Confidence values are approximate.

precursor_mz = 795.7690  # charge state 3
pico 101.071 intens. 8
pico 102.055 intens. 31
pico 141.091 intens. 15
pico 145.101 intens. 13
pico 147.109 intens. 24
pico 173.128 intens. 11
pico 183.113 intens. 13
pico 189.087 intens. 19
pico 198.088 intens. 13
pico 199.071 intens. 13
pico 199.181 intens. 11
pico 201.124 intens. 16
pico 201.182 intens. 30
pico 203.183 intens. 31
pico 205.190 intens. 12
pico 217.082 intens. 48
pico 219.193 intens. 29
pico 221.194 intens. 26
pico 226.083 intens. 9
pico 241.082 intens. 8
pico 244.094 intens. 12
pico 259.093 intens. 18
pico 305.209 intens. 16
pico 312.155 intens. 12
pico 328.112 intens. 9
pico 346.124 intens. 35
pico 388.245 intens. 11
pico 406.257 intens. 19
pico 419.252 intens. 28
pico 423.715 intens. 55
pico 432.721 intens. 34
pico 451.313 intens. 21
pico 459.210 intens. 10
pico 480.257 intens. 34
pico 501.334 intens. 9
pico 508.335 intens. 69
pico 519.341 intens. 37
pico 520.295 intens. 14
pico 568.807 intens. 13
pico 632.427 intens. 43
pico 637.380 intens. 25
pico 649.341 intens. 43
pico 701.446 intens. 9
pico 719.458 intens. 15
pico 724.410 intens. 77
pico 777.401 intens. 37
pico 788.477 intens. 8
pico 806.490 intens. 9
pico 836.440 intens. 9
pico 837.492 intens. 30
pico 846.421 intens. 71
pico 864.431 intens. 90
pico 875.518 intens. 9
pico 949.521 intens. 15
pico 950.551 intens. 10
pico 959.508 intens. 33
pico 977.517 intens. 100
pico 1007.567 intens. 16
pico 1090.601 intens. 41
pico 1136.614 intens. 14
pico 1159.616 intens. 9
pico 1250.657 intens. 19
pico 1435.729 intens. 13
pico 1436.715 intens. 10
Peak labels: y1 +K[+304.2054] 451.313; y2 +G 508.335; y3 +E 637.380; y4 +S 724.410; y5 +I 837.492; b1 +[+304.2054]-N 419.252; b2 +T 520.295; b3 +E 649.341; b4 +Q 777.401; b5 +S 864.431; b6 +I 977.517; b7 +I 1090.601; b10 +SEE 1435.729; b5-H2O 846.421; b6-H2O 959.508; b8-H2O 1159.616; a5 836.440; a6 949.521; int(SI-CO) 173.128; int(SI-H2O) 183.113; int(SE-CO) 189.087; int(SE-H2O) 199.071; int(SI) 201.124; int(SE) 217.082; int(EE-H2O) 241.082; int(EE) 259.093; int(SEE-H2O) 328.112; int(SEE) 346.124; immonium Q 101.071; immonium E 102.055; tag ion 305.209
Peptide candidates:
1) [+304.2054]-NTEQSIISEELISEGK[+304.2054] [confident]
Mods: an iTRAQ 8-plex tag on the N-terminus and an iTRAQ 8-plex tag on K16
Chemical formula: C88[13C]14H173N25[15N]2O37
Precursor error: -1.9 ppm
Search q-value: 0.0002
Residues whose order the peaks leave open: S8-E10

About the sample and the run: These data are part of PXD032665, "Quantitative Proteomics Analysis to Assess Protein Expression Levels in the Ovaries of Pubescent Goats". Taxonomy: Capra hircus. Recorded for this sample: strain: Anhui white goat; material: ovary; itraq mix: prepubertal and pubertal ovaries. Peptides were produced with trypsin as the protease. Spectra were acquired on Q Exactive HF.